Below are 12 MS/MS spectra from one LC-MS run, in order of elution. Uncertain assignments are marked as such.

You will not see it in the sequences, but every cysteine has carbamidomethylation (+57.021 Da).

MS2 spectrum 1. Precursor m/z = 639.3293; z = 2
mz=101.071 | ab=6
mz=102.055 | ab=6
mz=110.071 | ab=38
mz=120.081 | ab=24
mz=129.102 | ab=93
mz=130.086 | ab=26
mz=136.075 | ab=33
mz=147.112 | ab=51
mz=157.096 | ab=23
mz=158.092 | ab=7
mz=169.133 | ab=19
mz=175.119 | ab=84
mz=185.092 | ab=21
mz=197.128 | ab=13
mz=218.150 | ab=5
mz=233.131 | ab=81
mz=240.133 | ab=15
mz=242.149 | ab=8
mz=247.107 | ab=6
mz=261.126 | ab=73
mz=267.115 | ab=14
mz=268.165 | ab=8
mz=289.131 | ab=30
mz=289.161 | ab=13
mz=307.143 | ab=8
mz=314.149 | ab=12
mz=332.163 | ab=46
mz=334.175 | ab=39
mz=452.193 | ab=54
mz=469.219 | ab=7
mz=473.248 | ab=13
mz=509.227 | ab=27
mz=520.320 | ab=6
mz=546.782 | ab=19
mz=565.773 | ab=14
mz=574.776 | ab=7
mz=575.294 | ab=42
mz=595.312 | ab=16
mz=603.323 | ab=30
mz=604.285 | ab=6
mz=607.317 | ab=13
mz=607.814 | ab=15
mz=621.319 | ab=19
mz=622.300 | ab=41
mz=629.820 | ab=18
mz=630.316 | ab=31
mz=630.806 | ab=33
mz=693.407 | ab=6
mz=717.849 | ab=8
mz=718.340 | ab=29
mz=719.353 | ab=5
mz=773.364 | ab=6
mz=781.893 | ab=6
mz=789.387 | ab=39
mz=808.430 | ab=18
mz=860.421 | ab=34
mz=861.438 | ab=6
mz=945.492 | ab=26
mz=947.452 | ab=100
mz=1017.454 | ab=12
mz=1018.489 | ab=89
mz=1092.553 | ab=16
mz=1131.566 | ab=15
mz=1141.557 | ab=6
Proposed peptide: SPFHDRYNLK selected as M+1, probability 0.99
Identified fragments: 129.10: y(1)-H2O+; 147.11: y(1)+; 332.16: b(3)+; 110.07: imm. H; 136.08: imm. Y; 630.32: precursor-NH3++; 509.23: b(8)++; 130.09: y(1)-NH3+; 945.49: y(7)+; 120.08: imm. F; 157.10: a(2)+; 185.09: b(2)+; 546.78: y(8)++; 808.43: y(6)+; 629.82: precursor-H2O++; 1092.55: y(8)+; 595.31: y(9)++; 565.77: b(9)++; 473.25: y(7)++; 1017.45: b(8)+; 314.15: b(3)-H2O+; 469.22: b(4)+; 693.41: y(5)+

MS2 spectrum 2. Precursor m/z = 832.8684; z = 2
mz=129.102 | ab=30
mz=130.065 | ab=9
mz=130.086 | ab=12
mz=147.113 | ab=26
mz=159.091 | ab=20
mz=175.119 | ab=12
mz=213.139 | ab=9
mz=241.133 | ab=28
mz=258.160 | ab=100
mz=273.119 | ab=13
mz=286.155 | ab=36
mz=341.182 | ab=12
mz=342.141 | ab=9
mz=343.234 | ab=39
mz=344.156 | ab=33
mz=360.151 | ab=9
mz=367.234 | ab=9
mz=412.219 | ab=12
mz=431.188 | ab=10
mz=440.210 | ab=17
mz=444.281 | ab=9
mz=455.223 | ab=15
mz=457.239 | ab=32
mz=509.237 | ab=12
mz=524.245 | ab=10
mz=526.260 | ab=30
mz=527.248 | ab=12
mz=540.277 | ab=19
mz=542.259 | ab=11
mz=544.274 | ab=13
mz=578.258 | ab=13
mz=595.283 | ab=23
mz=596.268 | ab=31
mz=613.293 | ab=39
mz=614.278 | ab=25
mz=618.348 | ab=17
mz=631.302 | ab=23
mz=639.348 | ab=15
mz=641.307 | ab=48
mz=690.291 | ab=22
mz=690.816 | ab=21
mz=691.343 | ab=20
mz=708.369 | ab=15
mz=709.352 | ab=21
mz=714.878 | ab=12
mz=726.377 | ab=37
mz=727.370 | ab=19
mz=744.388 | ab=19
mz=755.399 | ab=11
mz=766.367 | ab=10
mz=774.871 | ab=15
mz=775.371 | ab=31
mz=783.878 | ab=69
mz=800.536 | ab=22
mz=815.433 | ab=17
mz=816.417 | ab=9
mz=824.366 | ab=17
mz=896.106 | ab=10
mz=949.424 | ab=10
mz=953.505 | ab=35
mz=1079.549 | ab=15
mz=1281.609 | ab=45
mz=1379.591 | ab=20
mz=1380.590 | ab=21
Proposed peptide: WVSDGS(+79.97)PTHSSTPVK, probability 0.90
Mass error: -1.2 ppm
Identified fragments: 258.16: a(2)+; 783.88: precursor-H3PO4++; 641.31: y(13)-H3PO4++; 1281.61: y(13)-H3PO4+; 343.23: y(3)+; 286.16: b(2)+; 953.51: y(9)+; 129.10: y(1)-H2O+; 147.11: y(1)+; 690.29: y(13)++; 1380.59: y(13)+ iso1; 159.09: imm. W; 1379.59: y(13)+; 540.28: y(11)-H3PO4++; 618.35: y(6)+; 1079.55: y(11)-H3PO4+; 130.09: y(1)-NH3+; 755.40: y(7)+; 949.42: b(9)-H3PO4+; 444.28: y(4)+

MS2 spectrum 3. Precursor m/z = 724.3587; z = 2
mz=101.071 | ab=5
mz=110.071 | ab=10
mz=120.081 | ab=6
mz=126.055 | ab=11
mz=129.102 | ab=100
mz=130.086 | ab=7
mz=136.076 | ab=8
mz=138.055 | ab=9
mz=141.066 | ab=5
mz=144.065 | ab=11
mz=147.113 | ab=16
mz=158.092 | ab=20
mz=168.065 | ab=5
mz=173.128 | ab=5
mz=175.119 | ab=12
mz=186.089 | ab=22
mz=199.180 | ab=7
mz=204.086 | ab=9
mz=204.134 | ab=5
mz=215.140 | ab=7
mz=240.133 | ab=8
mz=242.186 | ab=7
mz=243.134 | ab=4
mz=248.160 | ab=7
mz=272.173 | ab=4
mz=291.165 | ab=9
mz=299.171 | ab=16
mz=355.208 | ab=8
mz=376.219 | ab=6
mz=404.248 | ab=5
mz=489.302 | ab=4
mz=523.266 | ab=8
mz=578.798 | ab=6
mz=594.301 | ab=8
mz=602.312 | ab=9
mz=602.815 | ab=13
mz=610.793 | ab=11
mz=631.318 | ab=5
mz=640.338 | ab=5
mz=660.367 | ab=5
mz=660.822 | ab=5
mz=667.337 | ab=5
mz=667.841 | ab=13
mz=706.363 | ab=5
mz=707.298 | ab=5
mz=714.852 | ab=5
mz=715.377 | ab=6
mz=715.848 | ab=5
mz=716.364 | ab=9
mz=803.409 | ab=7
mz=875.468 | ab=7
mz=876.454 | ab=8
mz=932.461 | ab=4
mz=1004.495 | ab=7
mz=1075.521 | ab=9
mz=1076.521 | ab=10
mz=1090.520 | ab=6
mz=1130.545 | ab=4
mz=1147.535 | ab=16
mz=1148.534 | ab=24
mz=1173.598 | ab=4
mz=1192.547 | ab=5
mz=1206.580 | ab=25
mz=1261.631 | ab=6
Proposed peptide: NALGGTEYGIDHAK selected as M+2, probability 0.99
Identified fragments: 129.10: y(1)-H2O+; 1148.53: y(11)+ iso1; 186.09: b(2)+; 158.09: a(2)+; 147.11: y(1)+; 1147.54: y(11)+; 299.17: b(3)+; 110.07: imm. H; 136.08: imm. Y; 355.21: y(3)+; 803.41: y(7)+; 130.09: y(1)-NH3+; 1090.52: y(10)+; 640.34: y(6)+; 714.85: precursor-NH3++; 932.46: y(8)+

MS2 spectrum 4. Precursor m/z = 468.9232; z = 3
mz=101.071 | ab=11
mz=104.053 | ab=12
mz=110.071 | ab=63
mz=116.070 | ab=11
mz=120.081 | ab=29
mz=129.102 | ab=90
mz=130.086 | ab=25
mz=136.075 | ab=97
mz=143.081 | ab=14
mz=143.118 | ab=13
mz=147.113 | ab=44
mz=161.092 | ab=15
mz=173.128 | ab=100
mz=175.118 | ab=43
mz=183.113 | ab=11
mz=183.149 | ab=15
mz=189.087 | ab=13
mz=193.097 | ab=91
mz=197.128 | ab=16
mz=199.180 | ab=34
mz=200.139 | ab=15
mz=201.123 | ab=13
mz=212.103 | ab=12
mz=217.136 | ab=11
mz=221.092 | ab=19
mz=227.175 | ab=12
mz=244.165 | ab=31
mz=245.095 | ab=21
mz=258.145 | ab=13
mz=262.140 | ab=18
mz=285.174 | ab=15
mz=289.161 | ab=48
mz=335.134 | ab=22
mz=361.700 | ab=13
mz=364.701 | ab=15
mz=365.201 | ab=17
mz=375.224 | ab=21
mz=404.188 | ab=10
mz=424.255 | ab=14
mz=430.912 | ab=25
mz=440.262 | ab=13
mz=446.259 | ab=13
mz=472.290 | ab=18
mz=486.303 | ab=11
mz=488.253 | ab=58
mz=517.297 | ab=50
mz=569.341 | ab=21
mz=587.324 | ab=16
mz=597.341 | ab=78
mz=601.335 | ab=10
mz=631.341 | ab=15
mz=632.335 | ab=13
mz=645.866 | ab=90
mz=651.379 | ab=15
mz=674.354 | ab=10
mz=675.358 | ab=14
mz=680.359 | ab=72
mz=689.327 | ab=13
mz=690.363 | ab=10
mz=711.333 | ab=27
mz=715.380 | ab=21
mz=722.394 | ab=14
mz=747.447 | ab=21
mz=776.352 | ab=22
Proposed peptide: KMLVDSPNAALDK selected as M+3, probability 0.90
Identified fragments: 129.10: y(1)-H2O+; 517.30: y(5)+; 147.11: y(1)+; 130.09: y(1)-NH3+; 375.22: y(3)+; 262.14: y(2)+; 472.29: b(4)+; 365.20: y(7)++ iso1; 587.32: b(5)+; 364.70: y(7)++; 631.34: y(6)+; 675.36: b(6)+ iso1; 446.26: y(4)+; 104.05: imm. M; 674.35: b(6)+

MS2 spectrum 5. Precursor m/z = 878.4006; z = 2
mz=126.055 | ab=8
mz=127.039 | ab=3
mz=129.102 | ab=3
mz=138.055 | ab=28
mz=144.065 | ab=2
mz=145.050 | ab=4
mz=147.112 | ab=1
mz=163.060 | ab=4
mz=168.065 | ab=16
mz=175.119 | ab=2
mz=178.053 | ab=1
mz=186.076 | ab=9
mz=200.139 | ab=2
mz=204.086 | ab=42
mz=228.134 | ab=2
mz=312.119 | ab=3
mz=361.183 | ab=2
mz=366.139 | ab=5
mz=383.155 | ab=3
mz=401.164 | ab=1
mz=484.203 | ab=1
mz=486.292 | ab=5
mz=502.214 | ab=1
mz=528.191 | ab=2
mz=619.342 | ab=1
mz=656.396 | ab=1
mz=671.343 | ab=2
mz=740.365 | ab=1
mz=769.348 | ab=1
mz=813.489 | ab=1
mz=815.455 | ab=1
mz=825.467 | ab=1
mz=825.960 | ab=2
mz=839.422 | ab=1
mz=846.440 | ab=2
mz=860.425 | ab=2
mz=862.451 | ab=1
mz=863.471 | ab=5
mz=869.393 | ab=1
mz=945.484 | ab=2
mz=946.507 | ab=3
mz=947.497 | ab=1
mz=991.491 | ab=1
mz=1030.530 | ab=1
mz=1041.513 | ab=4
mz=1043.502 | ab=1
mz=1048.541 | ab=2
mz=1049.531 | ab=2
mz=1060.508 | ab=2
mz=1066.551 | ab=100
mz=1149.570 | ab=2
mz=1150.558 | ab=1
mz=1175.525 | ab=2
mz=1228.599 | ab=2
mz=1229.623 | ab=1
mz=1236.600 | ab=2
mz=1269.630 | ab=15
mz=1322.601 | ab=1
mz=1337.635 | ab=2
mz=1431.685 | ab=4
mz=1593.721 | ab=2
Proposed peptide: AFNTFDN(+0.98)GNGKIDGER, probability 0.80; AFNTFDNGN(+0.98)GKIDGER, probability 0.05; other, probability 0.15
Identified fragments (first sequence): 175.12: y(1)+; 361.18: y(3)+; 945.48: y(9)+; 1060.51: y(10)+; 1175.53: y(11)+; 769.35: y(14)++; 1322.60: y(12)+; 869.39: precursor-H2O++

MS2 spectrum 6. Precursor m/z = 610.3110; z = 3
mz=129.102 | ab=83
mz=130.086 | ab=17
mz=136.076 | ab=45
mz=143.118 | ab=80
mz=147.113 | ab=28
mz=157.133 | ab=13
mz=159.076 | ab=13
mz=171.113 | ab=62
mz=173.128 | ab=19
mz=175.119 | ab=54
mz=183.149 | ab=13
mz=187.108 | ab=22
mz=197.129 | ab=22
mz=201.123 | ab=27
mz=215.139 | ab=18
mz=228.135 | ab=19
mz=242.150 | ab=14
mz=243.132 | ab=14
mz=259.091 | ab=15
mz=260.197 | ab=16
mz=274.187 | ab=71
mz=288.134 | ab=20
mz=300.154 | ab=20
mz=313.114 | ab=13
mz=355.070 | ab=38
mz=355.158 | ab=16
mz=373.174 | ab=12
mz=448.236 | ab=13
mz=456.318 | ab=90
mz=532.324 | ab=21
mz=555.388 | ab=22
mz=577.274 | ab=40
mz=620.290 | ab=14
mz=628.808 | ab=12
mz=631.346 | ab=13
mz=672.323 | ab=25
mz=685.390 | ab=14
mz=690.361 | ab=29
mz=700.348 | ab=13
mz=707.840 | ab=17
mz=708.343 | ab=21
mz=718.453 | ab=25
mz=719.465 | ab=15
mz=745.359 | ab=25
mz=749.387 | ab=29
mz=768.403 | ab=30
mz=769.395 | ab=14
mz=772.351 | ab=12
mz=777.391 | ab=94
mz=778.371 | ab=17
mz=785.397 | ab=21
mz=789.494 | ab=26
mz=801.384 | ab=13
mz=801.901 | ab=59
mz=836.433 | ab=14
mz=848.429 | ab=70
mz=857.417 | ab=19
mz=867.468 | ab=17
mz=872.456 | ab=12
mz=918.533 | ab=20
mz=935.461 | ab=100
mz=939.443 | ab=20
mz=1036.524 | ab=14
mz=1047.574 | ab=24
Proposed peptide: LGLEASGTCAVHLEDVR selected as M+2, probability 0.99
Identified fragments: 143.12: a(2)+; 274.19: y(2)+; 171.11: b(2)+; 175.12: y(1)+; 768.40: y(6)+; 672.32: y(12)++; 708.34: y(13)++ iso1; 300.15: int. GLE; 857.42: y(16)++; 707.84: y(13)++; 867.47: y(7)+; 620.29: y(11)-NH3++; 631.35: y(5)+; 628.81: y(11)++

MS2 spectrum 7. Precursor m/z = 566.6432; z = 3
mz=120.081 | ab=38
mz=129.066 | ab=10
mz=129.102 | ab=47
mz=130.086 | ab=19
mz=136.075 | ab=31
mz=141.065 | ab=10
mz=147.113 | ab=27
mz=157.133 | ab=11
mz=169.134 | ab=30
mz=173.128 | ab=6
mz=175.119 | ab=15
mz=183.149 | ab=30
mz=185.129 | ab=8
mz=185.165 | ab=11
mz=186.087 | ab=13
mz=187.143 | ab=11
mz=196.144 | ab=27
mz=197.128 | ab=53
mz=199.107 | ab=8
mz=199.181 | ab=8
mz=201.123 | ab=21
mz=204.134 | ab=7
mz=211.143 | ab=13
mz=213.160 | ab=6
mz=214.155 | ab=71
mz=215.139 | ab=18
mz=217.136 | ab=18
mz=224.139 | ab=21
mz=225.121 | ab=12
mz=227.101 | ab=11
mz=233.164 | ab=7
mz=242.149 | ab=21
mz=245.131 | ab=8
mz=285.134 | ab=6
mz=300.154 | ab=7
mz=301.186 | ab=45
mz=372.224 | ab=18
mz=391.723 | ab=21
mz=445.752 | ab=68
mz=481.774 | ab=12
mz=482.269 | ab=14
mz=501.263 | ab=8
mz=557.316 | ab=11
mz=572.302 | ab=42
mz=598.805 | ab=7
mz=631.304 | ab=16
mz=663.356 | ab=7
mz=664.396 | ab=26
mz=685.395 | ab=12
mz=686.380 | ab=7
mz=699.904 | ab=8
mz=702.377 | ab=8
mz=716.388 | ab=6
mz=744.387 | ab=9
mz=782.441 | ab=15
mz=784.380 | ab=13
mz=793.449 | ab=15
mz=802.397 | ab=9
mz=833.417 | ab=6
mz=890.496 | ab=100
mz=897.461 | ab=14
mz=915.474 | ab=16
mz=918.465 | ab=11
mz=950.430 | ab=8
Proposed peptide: LMVFHSSLPIAEAPGK selected as M+1, probability 0.99
Identified fragments: 129.10: y(1)-H2O+; 301.19: y(3)+; 572.30: y(6)+; 120.08: imm. F; 147.11: y(1)+; 391.72: y(8)++; 130.09: y(1)-NH3+; 372.22: y(4)+; 217.14: a(2)+; 915.47: b(8)+; 782.44: y(8)+; 897.46: b(8)-H2O+; 784.38: b(7)-H2O+; 685.40: y(7)+; 802.40: b(7)+; 245.13: b(2)+; 501.26: y(5)+; 663.36: b(12)++; 204.13: y(2)+

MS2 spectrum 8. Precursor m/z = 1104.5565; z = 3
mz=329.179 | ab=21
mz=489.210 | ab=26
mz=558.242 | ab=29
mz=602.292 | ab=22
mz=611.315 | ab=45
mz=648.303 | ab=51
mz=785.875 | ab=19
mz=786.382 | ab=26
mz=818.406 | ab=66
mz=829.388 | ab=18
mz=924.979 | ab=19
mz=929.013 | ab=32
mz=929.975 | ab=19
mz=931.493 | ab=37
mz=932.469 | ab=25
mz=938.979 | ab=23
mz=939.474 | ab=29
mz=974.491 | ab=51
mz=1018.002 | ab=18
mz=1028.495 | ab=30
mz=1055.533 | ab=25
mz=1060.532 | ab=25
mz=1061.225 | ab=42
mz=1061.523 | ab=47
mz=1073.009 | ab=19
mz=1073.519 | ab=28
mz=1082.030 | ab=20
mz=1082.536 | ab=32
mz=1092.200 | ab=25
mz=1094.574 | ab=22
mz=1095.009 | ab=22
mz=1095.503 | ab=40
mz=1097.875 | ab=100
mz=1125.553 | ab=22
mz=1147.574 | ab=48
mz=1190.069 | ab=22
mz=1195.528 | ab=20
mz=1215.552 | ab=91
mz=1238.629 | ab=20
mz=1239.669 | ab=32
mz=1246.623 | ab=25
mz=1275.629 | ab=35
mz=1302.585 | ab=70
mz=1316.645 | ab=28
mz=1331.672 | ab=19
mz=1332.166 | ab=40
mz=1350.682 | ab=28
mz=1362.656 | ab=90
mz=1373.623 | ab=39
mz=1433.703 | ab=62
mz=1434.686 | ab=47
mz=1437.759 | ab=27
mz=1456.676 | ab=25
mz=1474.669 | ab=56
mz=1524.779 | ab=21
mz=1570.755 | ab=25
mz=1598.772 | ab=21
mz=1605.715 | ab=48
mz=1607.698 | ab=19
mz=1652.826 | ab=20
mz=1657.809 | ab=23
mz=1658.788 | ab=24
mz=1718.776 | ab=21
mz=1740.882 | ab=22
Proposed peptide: ELRPDQLTTALNTAQSHASQSELGISSNGQR selected as M+2, probability 0.90
Identified fragments: 1097.88: precursor-H2O+++; 1362.66: y(13)+; 818.41: y(8)+; 1433.70: y(14)+; 648.30: y(6)+; 974.49: b(18)++; 1147.57: y(11)+; 611.32: b(5)+; 1332.17: b(25)++ iso1; 931.49: y(9)+; 1275.63: y(12)+; 1082.54: b(20)++ iso1; 939.47: b(17)++ iso1; 1073.52: b(20)-NH3++; 786.38: y(15)++ iso1; 1570.76: y(15)+; 1060.53: y(10)+; 1246.62: b(23)++; 938.98: b(17)++; 1657.81: y(16)+; 1125.55: b(21)++; 1190.07: b(22)++; 329.18: int. LNT; 1524.78: b(14)+; 1082.03: b(20)++; 785.88: y(15)++; 929.98: b(17)-H2O++; 1331.67: b(25)++; 1018.00: b(19)++; 829.39: y(16)++

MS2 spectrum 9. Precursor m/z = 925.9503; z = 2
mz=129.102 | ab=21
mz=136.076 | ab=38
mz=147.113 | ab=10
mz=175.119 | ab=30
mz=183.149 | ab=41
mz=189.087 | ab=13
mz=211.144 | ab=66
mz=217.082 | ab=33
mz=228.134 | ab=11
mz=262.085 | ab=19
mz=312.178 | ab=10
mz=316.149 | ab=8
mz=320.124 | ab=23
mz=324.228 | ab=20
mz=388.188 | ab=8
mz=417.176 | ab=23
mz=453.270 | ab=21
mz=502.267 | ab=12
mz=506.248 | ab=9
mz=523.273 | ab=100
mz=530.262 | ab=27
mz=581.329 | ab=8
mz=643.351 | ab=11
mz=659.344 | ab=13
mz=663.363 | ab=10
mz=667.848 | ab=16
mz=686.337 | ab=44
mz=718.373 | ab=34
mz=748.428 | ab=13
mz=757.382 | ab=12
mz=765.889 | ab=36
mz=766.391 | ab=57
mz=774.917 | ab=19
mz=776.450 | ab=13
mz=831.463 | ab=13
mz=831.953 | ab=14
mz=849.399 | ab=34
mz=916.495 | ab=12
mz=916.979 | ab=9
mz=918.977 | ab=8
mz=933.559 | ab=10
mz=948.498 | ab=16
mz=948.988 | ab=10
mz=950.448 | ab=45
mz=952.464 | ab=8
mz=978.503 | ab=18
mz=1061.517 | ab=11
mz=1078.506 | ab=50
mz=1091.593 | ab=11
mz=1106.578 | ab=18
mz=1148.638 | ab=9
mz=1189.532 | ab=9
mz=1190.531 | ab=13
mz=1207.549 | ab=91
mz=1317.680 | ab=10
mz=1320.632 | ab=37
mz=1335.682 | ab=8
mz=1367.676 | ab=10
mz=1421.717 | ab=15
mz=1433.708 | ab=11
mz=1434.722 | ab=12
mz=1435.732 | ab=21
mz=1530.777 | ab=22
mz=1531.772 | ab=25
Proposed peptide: DGFPLIEQTYYPNHR selected as M+1, probability 0.99
Identified fragments: 523.27: y(4)+; 1207.55: y(9)+; 211.14: int. PL; 766.39: y(12)++ iso1; 1078.51: y(8)+; 950.45: y(7)+; 686.34: y(5)+; 183.15: int. PL-CO; 136.08: imm. Y; 1320.63: y(10)+; 765.89: y(12)++; 849.40: y(6)+; 175.12: y(1)+; 530.26: b(5)+; 1531.77: y(12)+ iso1; 417.18: b(4)+; 320.12: b(3)+; 1530.78: y(12)+; 453.27: int. PLIE; 1435.73: y(11)+ iso2; 324.23: int. PLI; 1190.53: y(9)-NH3+; 1434.72: y(11)+ iso1; 502.27: a(5)+; 757.38: y(12)-NH3++; 1433.71: y(11)+; 643.35: b(6)+; 312.18: y(2)+; 506.25: y(4)-NH3+; 1189.53: y(9)-H2O+; 581.33: int. PLIEQ

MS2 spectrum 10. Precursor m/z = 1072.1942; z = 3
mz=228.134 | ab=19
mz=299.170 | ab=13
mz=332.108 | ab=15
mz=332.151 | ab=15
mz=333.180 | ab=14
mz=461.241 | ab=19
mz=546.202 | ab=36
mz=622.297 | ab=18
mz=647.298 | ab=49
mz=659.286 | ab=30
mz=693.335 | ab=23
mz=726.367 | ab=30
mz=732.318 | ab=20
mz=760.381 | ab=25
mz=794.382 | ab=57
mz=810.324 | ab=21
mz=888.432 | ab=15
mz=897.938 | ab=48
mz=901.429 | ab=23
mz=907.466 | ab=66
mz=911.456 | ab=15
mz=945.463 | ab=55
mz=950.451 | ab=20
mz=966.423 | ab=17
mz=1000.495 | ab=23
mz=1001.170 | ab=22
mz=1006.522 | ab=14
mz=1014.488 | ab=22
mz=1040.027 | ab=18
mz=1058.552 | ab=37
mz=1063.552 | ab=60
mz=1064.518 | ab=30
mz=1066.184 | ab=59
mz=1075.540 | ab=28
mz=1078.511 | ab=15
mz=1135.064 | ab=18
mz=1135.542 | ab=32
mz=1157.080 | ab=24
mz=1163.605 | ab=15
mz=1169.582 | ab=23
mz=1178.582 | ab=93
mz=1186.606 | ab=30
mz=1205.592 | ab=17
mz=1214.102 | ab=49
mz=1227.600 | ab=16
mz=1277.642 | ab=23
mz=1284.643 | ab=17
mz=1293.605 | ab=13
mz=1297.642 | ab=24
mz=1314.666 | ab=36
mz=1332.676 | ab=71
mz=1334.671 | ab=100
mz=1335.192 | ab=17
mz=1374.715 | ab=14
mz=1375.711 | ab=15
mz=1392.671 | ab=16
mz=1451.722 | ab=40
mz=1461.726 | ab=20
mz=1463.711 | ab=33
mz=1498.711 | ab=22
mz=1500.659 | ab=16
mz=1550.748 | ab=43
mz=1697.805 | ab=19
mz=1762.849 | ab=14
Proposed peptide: DVSDELKNYASAVEQLHQQLGQLGEQDAK selected as M+1, probability 0.99
Identified fragments: 1334.67: y(24)++; 1066.18: precursor-NH3+++; 945.46: y(9)+; 1214.10: y(22)++; 647.30: y(6)+; 1451.72: y(13)+; 1058.55: y(10)+; 546.20: b(5)+; 1314.67: y(12)+; 1135.54: b(10)+; 1186.61: y(11)+; 659.29: b(6)+; 726.37: y(13)++; 1075.54: y(20)++; 760.38: y(7)+; 1297.64: y(12)-NH3+; 1157.08: y(21)++; 1000.50: y(27)+++; 901.43: b(8)+; 1169.58: y(11)-NH3+; 1498.71: b(27)++; 1014.49: b(18)++; 950.45: b(17)++; 461.24: y(4)+; 1040.03: y(19)++; 1135.06: b(20)++; 1205.59: y(22)-NH3++; 1392.67: b(13)+; 1227.60: b(22)++; 332.11: int. SDE; 911.46: y(16)++; 888.43: y(8)+; 1078.51: b(19)++; 1762.85: b(16)+; 333.18: y(3)+; 299.17: int. QLG; 1293.61: b(12)+

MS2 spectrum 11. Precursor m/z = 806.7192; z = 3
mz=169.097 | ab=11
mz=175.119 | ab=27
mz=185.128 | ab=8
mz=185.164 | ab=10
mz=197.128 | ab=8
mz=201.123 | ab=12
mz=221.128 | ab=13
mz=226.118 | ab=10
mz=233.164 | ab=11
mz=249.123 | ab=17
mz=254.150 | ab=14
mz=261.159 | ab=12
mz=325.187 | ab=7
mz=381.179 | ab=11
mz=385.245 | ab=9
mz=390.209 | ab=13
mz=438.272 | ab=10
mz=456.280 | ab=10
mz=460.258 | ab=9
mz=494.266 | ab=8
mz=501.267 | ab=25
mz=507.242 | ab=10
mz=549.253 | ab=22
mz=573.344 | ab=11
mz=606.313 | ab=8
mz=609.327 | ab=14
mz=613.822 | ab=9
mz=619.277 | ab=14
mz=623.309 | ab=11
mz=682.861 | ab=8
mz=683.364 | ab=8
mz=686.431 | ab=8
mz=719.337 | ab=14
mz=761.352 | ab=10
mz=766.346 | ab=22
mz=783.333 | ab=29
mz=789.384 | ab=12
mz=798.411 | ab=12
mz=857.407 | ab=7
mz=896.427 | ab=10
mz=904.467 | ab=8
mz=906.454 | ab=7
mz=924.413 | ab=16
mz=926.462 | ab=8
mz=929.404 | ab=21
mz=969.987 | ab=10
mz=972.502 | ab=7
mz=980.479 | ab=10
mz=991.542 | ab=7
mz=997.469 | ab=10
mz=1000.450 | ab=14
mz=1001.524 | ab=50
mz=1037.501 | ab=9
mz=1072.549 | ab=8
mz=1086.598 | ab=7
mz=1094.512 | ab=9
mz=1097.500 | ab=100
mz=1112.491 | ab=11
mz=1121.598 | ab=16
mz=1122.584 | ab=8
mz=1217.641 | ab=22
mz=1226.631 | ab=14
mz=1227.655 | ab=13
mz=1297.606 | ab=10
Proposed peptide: LFAQLIENNDFDTLCEIM(+15.99)SK selected as M+1, probability 0.95
Identified fragments: 783.33: y(6)+; 719.34: y(6)-CH4SO+; 261.16: b(2)+; 573.34: b(5)+; 1112.49: y(9)+; 381.18: y(3)+; 623.31: y(5)+; 233.16: a(2)+; 896.43: y(7)+; 997.47: y(8)+; 460.26: b(4)+; 494.27: y(4)+; 686.43: b(6)+

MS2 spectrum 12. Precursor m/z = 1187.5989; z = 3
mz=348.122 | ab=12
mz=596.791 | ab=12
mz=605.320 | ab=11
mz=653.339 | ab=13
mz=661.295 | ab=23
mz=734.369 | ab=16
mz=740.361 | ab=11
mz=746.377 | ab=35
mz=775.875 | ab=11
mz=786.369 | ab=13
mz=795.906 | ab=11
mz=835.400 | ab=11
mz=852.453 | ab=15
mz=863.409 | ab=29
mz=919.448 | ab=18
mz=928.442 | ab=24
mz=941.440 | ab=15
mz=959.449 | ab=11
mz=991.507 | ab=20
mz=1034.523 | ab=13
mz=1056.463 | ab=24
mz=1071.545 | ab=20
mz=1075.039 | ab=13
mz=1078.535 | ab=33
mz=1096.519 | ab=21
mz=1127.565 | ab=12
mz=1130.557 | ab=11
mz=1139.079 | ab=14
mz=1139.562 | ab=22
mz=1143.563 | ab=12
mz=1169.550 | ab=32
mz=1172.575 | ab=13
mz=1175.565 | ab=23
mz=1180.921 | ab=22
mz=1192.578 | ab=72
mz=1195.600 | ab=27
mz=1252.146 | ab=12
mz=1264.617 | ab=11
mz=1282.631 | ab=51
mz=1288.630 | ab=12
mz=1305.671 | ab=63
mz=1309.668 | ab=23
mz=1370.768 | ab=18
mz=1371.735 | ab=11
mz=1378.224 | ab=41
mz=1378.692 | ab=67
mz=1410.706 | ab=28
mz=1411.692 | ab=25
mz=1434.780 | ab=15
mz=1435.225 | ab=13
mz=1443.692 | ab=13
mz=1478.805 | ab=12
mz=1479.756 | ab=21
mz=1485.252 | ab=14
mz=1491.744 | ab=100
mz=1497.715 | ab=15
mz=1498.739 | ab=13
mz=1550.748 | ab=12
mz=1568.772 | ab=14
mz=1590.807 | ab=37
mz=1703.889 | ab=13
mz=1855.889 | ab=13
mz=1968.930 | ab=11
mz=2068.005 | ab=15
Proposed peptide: MTDLETLHDLIQSATGELVWLNSKEETEVTR selected as M+2, probability 0.99
Identified fragments: 1491.74: y(12)+; 1192.58: y(10)+; 1305.67: y(11)+; 1282.63: b(11)+; 1378.22: y(24)++; 1590.81: y(13)+; 746.38: y(12)++; 1078.54: y(9)+; 1169.55: b(10)+; 863.41: y(7)+; 1410.71: b(12)+; 1195.60: y(21)++; 928.44: b(17)++; 1056.46: b(9)+; 1309.67: y(23)++; 1175.57: y(10)-NH3+; 1180.92: precursor-H2O+++; 991.51: y(8)+; 919.45: b(17)-H2O++; 734.37: y(6)+; 2068.01: b(19)+; 1497.72: b(13)+; 852.45: y(14)++; 941.44: b(8)+; 1485.25: y(26)++; 1139.08: y(20)++; 1568.77: b(14)+; 1075.04: y(19)++; 786.37: b(7)-H2O+; 653.34: y(11)++; 1703.89: y(14)+; 1855.89: b(17)+; 1034.52: b(19)++; 1127.57: b(20)++; 596.79: y(10)++; 1252.15: y(22)++; 1550.75: b(14)-H2O+; 1288.63: y(11)-NH3+; 348.12: b(3)+; 795.91: y(13)++; 1264.62: b(11)-H2O+; 1968.93: b(18)+; 740.36: b(13)-H2O++; 605.32: y(5)+; 835.40: b(15)++; 775.88: b(14)-H2O++; 1130.56: y(20)-NH3++

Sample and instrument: This one is from Nasonia vitripennis. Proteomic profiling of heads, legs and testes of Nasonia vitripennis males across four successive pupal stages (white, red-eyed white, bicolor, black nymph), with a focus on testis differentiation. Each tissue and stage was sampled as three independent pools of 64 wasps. The protease used was trypsin. The peptides were measured on Q Exactive HF.